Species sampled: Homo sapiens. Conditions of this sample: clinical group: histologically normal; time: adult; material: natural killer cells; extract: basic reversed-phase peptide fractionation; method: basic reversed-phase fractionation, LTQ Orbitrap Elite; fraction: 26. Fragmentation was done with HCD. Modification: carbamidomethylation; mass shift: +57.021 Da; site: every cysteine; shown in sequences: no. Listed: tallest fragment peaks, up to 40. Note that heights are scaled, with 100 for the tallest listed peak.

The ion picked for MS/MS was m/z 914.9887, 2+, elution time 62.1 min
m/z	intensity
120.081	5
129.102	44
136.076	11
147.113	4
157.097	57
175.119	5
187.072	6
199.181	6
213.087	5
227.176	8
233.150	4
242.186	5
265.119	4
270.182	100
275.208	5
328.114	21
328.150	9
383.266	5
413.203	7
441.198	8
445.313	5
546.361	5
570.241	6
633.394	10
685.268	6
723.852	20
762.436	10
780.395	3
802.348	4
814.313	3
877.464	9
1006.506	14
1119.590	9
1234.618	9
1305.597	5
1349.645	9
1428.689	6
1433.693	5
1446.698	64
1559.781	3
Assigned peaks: 129.102 is a1+ | 147.113 is y1+ | 157.097 is b1+ | 199.181 is int(LL-CO) | 213.087 is int(PD) | 227.176 is int(LL) | 242.186 is a2+ | 270.182 is b2+ | 275.208 is y2+ | 328.114 is int(PDD) | 383.266 is b3+ | 441.198 is int(LPDD) | 445.313 is y4+ | 546.361 is y5+ | 570.241 is int(PDDIE) | 633.394 is y6+ | 685.268 is int(PDDIED) | 723.852 is y13++ | 762.436 is y7+ | 780.395 is y14++ | 877.464 is y8+ | 1006.506 is y9+ | 1119.590 is y10+ | 1234.618 is y11+ | 1349.645 is y12+ | 1428.689 is y13-H2O+ | 1446.698 is y13+ | 1559.781 is y14+
Interpretation: [Carbamyl]-ILLPDDIEDESTGLKK (0.99)
Monoisotopic mass: 1827.9466 Da
Mass error: +8.9 ppm
Order not shown by the fragments: G13-L14